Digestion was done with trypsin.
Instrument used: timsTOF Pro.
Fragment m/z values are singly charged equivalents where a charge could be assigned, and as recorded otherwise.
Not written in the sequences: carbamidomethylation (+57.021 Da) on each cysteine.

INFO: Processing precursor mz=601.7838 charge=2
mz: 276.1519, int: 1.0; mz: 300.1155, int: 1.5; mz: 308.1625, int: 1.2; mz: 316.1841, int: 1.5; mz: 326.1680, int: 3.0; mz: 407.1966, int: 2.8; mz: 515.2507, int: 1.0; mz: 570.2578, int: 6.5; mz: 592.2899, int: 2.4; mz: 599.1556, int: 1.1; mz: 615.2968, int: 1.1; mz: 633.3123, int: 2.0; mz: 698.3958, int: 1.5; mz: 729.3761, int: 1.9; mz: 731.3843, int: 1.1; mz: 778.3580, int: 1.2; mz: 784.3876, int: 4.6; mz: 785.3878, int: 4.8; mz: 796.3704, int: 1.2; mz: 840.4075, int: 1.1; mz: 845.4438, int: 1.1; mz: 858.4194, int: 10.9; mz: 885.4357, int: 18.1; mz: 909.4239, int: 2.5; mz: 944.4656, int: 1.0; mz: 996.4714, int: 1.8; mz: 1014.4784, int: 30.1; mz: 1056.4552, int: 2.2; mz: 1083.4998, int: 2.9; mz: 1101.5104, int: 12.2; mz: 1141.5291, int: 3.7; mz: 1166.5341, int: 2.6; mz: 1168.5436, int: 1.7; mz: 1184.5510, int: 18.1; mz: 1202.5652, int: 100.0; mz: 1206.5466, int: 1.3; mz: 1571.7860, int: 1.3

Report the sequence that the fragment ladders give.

The precursor has m/z 601.7838 and charge 2+, which gives a neutral mass of 1201.553 Da.

y series, C-terminal end first, starting from the mass of water plus a proton (19.018):
y2 276.1519: +257.1341 = a mass that would fit A + W, or E + K, or R + T
y3 407.1966: +131.0447 = M
y4 570.2578: +163.0612 = Y
y(n) 784.3876: +214.1298 = a mass that would fit L/I + T
y(n) 885.4357: +101.0481 = T
y(n) 1014.4784: +129.0427 = E
y(n) 1101.5104: +87.0320 = S
Spacing between the final y ion and MH+: 101.05 = T

In the b series, reading runs from the N-terminus and begins at a proton (1.007):
b(n) 633.3123: +632.3050 = a stretch of undetermined residues
b(n) 796.3704: +163.0581 = Y
b(n) 1056.4552: +260.0848 = a mass that would fit E + M
Subtract the last b ion from the whole peptide (MH+, less water): 128.09 = K

b 1056.4552 plus y 276.1519 differs from the neutral mass plus two protons by 129.04 = E

Partial sequence: TSET{214.1298}YMEK.

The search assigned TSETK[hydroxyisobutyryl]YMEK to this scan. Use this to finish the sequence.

K[hydroxyisobutyryl] accounts for the 214.1298 gap (calc. 214.132).
Total: 1201.554 Da calculated, 1201.553 Da from the precursor.

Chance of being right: 0.90
Peak assignments: 276.1519 y2, 407.1966 y3, 570.2578 y4, 784.3876 y5, 885.4357 y6, 1014.4784 y7, 1101.5104 y8, 633.3123 b5, 796.3704 b6, 1056.4552 b8, 996.4714 y7-H2O, 1083.4998 y8-H2O, 300.1155 b3-H2O, 615.2968 b5-H2O, 778.3580 b6-H2O, 1202.5652 prec